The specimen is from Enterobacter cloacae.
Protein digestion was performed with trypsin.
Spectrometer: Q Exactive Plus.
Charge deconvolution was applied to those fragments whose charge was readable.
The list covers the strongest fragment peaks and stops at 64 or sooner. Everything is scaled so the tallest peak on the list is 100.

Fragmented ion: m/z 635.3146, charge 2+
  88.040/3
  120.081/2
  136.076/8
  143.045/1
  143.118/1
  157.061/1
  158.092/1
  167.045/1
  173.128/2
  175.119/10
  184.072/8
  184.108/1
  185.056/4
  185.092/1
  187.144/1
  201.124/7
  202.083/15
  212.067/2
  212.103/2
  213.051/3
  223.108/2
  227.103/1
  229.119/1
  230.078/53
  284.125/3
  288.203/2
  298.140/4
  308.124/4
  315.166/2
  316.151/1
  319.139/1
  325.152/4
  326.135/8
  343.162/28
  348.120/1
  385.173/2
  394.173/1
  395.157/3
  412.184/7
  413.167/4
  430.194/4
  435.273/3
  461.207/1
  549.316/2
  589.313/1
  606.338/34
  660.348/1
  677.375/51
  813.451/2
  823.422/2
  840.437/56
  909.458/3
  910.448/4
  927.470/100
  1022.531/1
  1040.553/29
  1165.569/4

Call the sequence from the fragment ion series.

Since the precursor at m/z 635.3146 has charge 2+, its neutral mass is 1268.615 Da.

y series, read from the C-terminus, starting from water plus a proton (19.018):
y1 175.119: +156.101 = R
y2 288.203: +113.084 = L/I
y3 435.273: +147.070 = F
y4 549.316: +114.043 = N
y5 606.338: +57.022 = G
y6 677.375: +71.037 = A
y7 840.437: +163.062 = Y
y8 927.470: +87.033 = S
y9 1040.553: +113.083 = L/I
Subtracting the last y ion from MH+: 229.07 = a gap consistent with D + N

For the b series, read from the N-terminus and start from a proton (1.007):
b2 230.078: +229.071 = a gap consistent with D + N
b3 343.162: +113.084 = L/I
b4 430.194: +87.032 = S

Sequence with mass gaps: [229.071]LSYAGNFLR. L = Leu or Ile.

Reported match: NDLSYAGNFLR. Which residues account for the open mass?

ND accounts for the 229.071 gap (calc. 229.070).
The peptide's calculated mass is 1268.615 Da.

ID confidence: 99%
Peak annotations:
* 88.040 = immonium D
* 120.081 = immonium F
* 136.076 = immonium Y
* 158.092 = y1-NH3
* 173.128 = internal-LS-CO
* 175.119 = y1
* 201.124 = internal-LS
* 202.083 = a2
* 212.067 = b2-H2O
* 213.051 = b2-NH3
* 229.119 = internal-DL
* 230.078 = b2
* 288.203 = y2
* 298.140 = internal-DLS-H2O
* 315.166 = a3
* 316.151 = internal-DLS
* 319.139 = internal-GNF
* 325.152 = b3-H2O
* 326.135 = b3-NH3
* 343.162 = b3
* 412.184 = b4-H2O
* 413.167 = b4-NH3
* 430.194 = b4
* 435.273 = y3
* 549.316 = y4
* 589.313 = y5-NH3
* 606.338 = y5
* 660.348 = y6-NH3
* 677.375 = y6
* 840.437 = y7
* 909.458 = y8-H2O
* 910.448 = y8-NH3
* 927.470 = y8
* 1040.553 = y9